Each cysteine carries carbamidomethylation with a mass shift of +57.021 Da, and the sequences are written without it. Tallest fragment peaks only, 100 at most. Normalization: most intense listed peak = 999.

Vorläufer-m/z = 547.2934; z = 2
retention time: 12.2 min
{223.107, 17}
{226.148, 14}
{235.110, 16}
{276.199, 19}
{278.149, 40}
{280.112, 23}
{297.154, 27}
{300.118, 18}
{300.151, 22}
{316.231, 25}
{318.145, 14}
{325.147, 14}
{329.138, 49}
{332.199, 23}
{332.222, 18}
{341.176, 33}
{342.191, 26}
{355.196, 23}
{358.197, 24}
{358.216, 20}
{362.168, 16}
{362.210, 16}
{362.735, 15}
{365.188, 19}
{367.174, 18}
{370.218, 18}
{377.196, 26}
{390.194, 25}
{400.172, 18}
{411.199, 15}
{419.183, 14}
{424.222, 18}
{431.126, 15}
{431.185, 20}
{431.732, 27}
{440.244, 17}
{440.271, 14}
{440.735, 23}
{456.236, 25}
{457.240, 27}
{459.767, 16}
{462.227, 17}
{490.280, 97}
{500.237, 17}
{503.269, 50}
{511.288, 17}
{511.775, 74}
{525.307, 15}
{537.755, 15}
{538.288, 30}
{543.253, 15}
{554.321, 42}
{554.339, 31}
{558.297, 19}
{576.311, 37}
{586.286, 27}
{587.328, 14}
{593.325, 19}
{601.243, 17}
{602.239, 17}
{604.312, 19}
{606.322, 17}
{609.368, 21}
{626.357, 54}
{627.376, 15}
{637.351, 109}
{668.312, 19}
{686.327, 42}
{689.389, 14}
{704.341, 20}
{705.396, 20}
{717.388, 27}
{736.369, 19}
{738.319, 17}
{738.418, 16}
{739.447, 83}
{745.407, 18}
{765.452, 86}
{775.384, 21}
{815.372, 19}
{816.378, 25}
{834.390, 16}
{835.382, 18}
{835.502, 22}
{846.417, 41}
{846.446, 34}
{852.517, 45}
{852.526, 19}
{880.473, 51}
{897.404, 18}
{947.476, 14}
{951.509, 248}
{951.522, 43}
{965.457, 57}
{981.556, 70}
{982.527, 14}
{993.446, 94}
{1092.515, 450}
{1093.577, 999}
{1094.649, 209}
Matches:
1. AAADKFLETK: 0.99
PTMs: none | Elemental formula: C49H80N12O16 | Precursor mass error: -8.5 ppm | Matched intensity: 45% | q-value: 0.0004 | Order not fixed by the main ion series: none
Ions assigned: {"329.138": "b_4", "377.196": "y_3", "431.732": "y_7-H2O(2+)", "440.735": "y_7(2+)", "457.240": "b_5", "490.280": "y_4", "503.269": "y_9-NH3(2+)", "511.775": "y_9(2+)", "538.288": "parent-H2O(2+)", "576.311": "a_6", "586.286": "b_6-H2O", "604.312": "b_6", "637.351": "y_5", "689.389": "a_7", "717.388": "b_7", "765.452": "y_6", "846.446": "b_8", "880.473": "y_7", "947.476": "b_9", "951.509": "y_8", "1093.577": "parent"}

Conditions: Proteins were subjected to digestion with trypsin.